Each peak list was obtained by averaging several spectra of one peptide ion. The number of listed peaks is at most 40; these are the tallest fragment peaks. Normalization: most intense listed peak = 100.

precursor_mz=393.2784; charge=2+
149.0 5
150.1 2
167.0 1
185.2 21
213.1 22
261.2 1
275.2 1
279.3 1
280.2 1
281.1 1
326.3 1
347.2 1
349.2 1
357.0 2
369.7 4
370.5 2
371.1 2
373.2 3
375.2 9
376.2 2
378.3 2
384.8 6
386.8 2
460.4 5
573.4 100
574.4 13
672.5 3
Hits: {"LVLSILK": 0.65, "LVLLSLK": 0.05}
Another sequence also explains some of the peaks.
Interpreted peaks for the first candidate: y5 = 573.4, b2 = 213.1, a2 = 185.2, y5 isotope = 574.4, y4 = 460.4, y3 = 373.2, y6 = 672.5

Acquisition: The sample material stems from Schizosaccharomyces pombe. Ions fragmented via CID. Fragment tolerance: 0.5 m/z.